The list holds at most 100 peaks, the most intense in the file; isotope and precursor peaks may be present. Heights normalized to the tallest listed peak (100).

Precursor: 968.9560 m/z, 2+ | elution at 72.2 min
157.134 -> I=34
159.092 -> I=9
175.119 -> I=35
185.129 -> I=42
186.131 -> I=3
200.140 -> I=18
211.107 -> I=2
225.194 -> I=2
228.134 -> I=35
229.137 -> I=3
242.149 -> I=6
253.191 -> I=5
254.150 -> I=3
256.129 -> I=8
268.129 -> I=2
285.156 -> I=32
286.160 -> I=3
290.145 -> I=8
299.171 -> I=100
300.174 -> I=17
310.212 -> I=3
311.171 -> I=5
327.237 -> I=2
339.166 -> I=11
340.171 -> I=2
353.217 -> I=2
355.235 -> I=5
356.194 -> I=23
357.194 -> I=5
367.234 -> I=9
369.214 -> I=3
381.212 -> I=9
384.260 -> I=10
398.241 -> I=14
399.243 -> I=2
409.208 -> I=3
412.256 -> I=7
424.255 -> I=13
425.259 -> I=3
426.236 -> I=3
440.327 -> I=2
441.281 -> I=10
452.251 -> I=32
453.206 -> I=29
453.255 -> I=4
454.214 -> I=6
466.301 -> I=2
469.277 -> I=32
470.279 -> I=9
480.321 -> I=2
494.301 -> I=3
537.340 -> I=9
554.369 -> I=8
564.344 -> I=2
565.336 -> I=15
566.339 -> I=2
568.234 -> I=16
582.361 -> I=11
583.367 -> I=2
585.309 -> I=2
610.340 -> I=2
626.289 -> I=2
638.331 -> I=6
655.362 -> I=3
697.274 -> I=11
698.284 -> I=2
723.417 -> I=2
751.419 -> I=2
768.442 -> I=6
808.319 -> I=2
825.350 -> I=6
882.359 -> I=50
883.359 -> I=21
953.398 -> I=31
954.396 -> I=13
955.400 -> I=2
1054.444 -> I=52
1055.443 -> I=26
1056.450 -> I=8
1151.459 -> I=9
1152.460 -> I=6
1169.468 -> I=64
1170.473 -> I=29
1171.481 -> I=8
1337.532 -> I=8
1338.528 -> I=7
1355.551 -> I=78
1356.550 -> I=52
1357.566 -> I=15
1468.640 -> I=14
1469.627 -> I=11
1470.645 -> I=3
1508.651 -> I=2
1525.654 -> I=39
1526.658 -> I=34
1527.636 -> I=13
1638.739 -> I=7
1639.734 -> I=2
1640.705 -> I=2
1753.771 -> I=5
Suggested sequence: AINLGLWDTAGQEDYDR
Reliability: confident
Elemental formula: C84H125N23O30
Calculated mass: 1935.8963 Da
Precursor mass error: +0.6 ppm
Intensity explained: 84%
Neutral mass: 1935.897 Da
Fragment ions: [(175.119, "y1"), (290.145, "y2"), (453.206, "y3"), (568.234, "y4"), (697.274, "y5"), (882.359, "y7"), (953.398, "y8"), (1054.444, "y9"), (1169.468, "y10"), (1355.551, "y11"), (1468.640, "y12"), (1525.654, "y13"), (1638.739, "y14"), (185.129, "b2"), (299.171, "b3"), (412.256, "b4"), (469.277, "b5"), (582.361, "b6"), (768.442, "b7"), (808.319, "y6-NH3"), (1151.459, "y10-H2O"), (1337.532, "y11-H2O"), (452.251, "b5-NH3"), (565.336, "b6-NH3"), (751.419, "b7-NH3"), (157.134, "a2"), (384.260, "a4"), (441.281, "a5"), (554.369, "a6"), (200.140, "internal-IN-CO"), (228.134, "internal-IN"), (285.156, "internal-NLG"), (357.194, "internal-GLW"), (398.241, "internal-INLG"), (470.279, "internal-LGLW"), (159.092, "W immonium"), (186.131, "b2 13C"), (229.137, "internal-IN 13C"), (286.160, "internal-NLG 13C"), (300.174, "b3 13C"), (399.243, "internal-INLG 13C"), (453.255, "b5-NH3 13C"), (454.214, "y3 13C"), (566.339, "b6-NH3 13C"), (583.367, "b6 13C"), (883.359, "y7 13C"), (954.396, "y8 13C"), (955.400, "y8 13C2"), (1055.443, "y9 13C"), (1056.450, "y9 13C2"), (1152.460, "y10-H2O 13C"), (1170.473, "y10 13C"), (1171.481, "y10 13C2"), (1338.528, "y11-H2O 13C"), (1356.550, "y11 13C"), (1526.658, "y13 13C"), (1639.734, "y14 13C")]

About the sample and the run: The sample: organism: Medusavirus; material: purified virus particles; extract: whole virion proteins, tryptic digest; genome: AP018495. The digesting enzyme was trypsin. Acquisition was done on Q Exactive Plus.